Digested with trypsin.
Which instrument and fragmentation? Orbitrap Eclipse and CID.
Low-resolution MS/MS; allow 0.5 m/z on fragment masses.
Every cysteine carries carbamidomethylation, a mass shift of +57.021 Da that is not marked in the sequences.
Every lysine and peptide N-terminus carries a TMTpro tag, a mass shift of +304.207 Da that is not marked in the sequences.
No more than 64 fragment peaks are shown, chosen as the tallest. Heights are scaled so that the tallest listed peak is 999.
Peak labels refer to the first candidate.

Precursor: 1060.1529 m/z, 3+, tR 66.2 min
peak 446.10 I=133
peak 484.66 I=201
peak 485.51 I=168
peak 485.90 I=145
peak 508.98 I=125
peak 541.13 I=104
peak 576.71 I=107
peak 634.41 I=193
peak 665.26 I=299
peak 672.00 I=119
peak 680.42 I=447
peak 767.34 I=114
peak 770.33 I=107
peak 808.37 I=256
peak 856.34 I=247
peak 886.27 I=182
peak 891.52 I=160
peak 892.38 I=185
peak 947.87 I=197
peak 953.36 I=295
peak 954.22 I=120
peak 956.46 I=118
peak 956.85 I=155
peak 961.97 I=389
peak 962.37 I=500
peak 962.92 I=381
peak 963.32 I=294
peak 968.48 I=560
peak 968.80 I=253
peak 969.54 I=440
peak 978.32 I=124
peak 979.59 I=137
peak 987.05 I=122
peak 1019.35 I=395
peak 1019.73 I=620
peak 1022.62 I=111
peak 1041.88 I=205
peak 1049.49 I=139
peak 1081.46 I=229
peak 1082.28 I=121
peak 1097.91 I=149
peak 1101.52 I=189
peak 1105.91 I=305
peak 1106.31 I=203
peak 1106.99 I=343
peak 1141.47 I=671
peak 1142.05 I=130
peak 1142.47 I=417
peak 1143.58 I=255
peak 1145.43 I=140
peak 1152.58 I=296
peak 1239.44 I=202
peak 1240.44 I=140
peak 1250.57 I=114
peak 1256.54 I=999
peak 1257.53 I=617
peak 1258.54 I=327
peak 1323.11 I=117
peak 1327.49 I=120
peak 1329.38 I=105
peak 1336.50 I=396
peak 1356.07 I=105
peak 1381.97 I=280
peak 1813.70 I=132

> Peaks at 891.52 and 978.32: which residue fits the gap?
Taking the difference yields 86.80, in agreement with serine (S), residue mass 87.03.

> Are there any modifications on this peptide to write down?
Modifications to report: none.

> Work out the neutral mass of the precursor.
Neutral mass = 3 × (m/z − 1.00728) = 3177.437 Da.

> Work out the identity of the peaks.
680.42 (y4) | 808.37 (y5 +Q) | 968.48 (y6 +C) | 1081.46 (y7 +I) | 1152.58 (y8 +A) | 576.71 (y8²⁺) | 634.41 (y9²⁺ +D) | 770.33 (y12²⁺ +GDV) | 856.34 (y14²⁺ +GD) | 962.37 (y16²⁺ +PD) | 1019.73 (y17²⁺ +D) | 665.26 (b3 +LSC) | 891.52 (b5 +PE) | 978.32 (b6 +S) | 1141.47 (b7 +Y) | 1256.54 (b8 +D) | 956.85 (b15²⁺) | 1049.49 (b17²⁺ +DA) | 1105.91 (b18²⁺ +I) | 1336.50 (b22²⁺) | 1082.28 (y7 M+1)

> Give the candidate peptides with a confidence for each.
LSCPESYDPDGDGDVDAICQDGGK (0.99)